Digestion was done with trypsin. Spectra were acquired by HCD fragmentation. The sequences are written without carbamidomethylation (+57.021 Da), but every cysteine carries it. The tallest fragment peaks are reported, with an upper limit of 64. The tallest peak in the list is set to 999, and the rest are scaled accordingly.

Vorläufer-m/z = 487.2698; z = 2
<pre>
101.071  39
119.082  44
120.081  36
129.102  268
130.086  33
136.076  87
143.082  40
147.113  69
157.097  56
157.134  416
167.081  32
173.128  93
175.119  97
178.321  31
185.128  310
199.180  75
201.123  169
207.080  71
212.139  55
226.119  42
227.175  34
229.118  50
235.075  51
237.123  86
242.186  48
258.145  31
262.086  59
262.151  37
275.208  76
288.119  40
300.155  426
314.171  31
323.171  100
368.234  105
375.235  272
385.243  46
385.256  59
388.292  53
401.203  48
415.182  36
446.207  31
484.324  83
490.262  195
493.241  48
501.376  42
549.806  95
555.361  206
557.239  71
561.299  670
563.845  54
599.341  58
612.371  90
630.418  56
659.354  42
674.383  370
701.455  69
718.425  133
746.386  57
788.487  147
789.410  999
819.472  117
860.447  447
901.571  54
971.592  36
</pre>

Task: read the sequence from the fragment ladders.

The precursor is at m/z 487.2698, its charge is 2+, and its neutral mass is 972.525 Da.

Reading the y ions from the C-terminus, with water plus a proton (19.018) as the start:
y1 175.119: +156.101 = R
y2 262.151: +87.032 = S
y3 375.235: +113.084 = L/I
y4 490.262: +115.027 = D
y5 561.299: +71.037 = A
y6 674.383: +113.084 = L/I
y7 789.410: +115.027 = D
y8 860.447: +71.037 = A
From the final y ion to the full peptide (MH+): 113.09 = L/I

The b series goes from the N-terminus, and its starting value is a proton (1.007):
b2 185.128: +184.121 = a gap (could be A + L/I, in either order)
b3 300.155: +115.027 = D

The matched sequence, LADIADISR, has a theoretical mass of 972.524 Da. Caveat: nothing in these steps tells L from I.

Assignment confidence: high, 99%
Fragment ions: a2 = 157.134, int. IS-CO = 173.128, y1 = 175.119, b2 = 185.128, int. IS = 201.123, int. DI = 229.118, y4-NH3²⁺ = 237.123, y2 = 262.151, b3 = 300.155, y3 = 375.235, int. DIAD = 415.182, y4 = 490.262, y5 = 561.299, y6 = 674.383, y7 = 789.410, y8 = 860.447